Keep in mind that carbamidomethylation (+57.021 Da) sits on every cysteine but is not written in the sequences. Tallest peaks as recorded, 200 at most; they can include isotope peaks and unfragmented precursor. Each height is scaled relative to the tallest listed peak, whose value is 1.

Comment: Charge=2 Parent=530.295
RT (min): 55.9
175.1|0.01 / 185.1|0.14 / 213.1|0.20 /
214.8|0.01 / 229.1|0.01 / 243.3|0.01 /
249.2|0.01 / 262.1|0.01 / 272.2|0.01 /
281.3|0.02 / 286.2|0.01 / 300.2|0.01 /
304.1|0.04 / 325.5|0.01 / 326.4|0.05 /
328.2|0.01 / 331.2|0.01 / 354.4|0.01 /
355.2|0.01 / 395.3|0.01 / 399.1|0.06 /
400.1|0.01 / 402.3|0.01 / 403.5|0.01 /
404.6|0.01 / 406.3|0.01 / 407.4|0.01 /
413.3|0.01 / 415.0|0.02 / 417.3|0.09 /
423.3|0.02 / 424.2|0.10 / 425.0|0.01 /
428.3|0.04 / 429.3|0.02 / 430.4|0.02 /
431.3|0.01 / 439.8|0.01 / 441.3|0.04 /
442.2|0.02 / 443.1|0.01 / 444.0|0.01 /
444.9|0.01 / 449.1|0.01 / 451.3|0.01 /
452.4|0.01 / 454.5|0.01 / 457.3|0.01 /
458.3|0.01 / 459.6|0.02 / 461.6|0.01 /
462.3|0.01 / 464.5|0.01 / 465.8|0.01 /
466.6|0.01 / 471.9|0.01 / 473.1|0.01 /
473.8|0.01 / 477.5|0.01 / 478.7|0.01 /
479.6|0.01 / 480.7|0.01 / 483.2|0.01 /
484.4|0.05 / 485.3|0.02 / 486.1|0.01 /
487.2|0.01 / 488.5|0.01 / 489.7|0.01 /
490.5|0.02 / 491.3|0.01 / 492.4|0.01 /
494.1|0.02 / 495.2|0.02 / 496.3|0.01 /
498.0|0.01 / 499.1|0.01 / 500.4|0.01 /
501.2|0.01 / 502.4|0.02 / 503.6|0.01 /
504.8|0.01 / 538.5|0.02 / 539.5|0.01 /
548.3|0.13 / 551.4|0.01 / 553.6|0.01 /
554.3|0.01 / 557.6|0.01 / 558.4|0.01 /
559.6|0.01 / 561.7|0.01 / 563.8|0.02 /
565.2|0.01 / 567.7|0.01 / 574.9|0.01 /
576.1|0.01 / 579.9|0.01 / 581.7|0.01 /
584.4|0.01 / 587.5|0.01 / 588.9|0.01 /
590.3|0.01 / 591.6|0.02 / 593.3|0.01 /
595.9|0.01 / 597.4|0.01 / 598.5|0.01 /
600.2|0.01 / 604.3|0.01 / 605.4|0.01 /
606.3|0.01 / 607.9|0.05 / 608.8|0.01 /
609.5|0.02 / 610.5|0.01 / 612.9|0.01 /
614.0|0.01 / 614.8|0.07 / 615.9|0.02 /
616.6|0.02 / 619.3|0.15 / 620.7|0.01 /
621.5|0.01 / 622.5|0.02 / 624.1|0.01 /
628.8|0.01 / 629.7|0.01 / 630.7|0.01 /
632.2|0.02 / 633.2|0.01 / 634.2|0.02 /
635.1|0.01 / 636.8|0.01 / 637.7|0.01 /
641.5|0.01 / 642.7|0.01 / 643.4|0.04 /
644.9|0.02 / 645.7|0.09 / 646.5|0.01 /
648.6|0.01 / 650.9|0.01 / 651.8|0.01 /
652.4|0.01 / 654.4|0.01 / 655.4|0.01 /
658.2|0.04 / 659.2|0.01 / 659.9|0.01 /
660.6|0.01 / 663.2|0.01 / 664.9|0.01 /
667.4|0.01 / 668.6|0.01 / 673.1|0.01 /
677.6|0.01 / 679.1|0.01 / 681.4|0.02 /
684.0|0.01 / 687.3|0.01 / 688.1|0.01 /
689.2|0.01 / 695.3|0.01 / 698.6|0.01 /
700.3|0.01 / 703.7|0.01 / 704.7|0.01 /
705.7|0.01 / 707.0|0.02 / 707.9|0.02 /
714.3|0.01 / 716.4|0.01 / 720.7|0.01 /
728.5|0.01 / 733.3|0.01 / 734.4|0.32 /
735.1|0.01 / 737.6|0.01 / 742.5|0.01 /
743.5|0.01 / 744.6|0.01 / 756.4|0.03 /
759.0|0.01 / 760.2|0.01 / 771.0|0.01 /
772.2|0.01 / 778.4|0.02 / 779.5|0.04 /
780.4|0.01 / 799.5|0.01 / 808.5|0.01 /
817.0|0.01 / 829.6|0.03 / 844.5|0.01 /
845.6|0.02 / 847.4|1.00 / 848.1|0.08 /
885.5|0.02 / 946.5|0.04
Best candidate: IVIDAMLER (confidence 99%)
Mods: none
Elemental formula: C46H82N12O14S
Cleavages seen: 7 of 8
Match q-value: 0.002
Neutral mass: 1058.575 Da
Termini: one end was not made by the enzyme
Order not fixed by the main ion series: E8-R9
Annotation: y2 (304.1); y3 (417.3); y4 (548.3); y5 (619.3); y6 (734.4); y7 (847.4); y7^2+ (424.2); y8 (946.5); b2 (213.1); b3 (326.4); b4 (441.3); b6 (643.4); b7 (756.4); a2 (185.1)

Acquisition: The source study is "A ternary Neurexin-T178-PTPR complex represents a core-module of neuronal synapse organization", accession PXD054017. Species in the dataset: Mus musculus and Rattus norvegicus. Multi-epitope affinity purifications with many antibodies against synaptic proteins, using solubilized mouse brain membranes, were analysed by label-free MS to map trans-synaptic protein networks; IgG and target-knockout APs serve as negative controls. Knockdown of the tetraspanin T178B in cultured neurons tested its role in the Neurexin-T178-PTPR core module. Sample details: material: brain membrane fraction; treatment: affinity purification with anti-PTPRS; method: Orbitrap Elite, CID top10. Protein digestion was performed with trypsin. The fragments were produced by CID. The fragment scans are low resolution (about ±0.5 m/z).